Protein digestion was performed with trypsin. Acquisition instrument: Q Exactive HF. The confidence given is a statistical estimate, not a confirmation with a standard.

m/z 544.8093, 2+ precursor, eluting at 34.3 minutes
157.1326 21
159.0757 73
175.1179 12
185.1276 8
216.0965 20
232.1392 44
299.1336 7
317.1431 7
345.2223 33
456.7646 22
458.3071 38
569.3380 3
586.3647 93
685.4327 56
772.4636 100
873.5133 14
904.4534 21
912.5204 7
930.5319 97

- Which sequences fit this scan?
  1. SAGTSVQLLGR - secure, 99%

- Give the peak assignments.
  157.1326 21 ?
159.0757 73 b_2
175.1179 12 y_1
185.1276 8 ?
216.0965 20 b_3
232.1392 44 y_2
299.1336 7 b_4-H2O
317.1431 7 b_4
345.2223 33 y_3
456.7646 22 y_9-H2O 2+
458.3071 38 y_4
569.3380 3 y_5-NH3
586.3647 93 y_5
685.4327 56 y_6
772.4636 100 y_7
873.5133 14 y_8
904.4534 21 ?
912.5204 7 y_9-H2O
930.5319 97 y_9

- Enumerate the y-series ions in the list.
  y1, y2, y3, y4, y5, y6, y7, y8 and y9.

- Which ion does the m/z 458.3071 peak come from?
  The signal at m/z 458.3071 corresponds to y_4, namely the last 4 residues (LLGR), charge 1+.